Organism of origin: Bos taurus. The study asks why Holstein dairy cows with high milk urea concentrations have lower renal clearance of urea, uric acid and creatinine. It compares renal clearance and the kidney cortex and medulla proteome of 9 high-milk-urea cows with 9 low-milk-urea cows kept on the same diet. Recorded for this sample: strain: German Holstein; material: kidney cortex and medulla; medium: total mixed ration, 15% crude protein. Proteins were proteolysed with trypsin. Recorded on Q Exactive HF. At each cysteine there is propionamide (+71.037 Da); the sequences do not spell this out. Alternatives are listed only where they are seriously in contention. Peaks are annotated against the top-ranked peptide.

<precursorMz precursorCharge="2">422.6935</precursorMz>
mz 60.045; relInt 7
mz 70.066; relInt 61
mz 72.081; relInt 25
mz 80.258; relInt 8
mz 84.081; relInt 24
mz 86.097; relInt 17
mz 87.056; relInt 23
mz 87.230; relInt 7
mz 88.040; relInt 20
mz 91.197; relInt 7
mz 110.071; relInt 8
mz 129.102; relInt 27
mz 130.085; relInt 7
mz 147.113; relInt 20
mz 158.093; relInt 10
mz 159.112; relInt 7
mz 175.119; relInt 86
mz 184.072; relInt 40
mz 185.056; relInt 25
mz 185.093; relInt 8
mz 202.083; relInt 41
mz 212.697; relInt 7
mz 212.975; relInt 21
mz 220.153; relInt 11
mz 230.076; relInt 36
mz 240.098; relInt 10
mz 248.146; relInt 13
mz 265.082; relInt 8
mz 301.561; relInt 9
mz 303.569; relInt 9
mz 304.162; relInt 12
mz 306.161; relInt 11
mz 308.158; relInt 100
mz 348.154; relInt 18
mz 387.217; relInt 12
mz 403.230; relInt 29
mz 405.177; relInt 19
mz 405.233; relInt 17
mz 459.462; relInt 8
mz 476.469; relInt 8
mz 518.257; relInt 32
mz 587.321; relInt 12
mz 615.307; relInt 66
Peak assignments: 70.07 (Imm-P); 72.08 (Imm-V); 87.06 (a(1)); 88.04 (Imm-D); 158.09 (y(1)-NH3); 175.12 (y(1)); 202.08 (a(2)); 230.08 (b(2)); 304.16 (y(2)); 308.16 (y(5)++); 403.23 (y(3)); 518.26 (y(4)); 615.31 (y(5))
First choice: NDPDVER (high)
Modified residues: none; Matched intensity: 57%; Backbone bonds with an ion: 5 of 6; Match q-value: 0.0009; From protein: Prostaglandin E synthase (PTGES, Q95L14); Protein positions: 62-68; Order taken from the database: N1-D2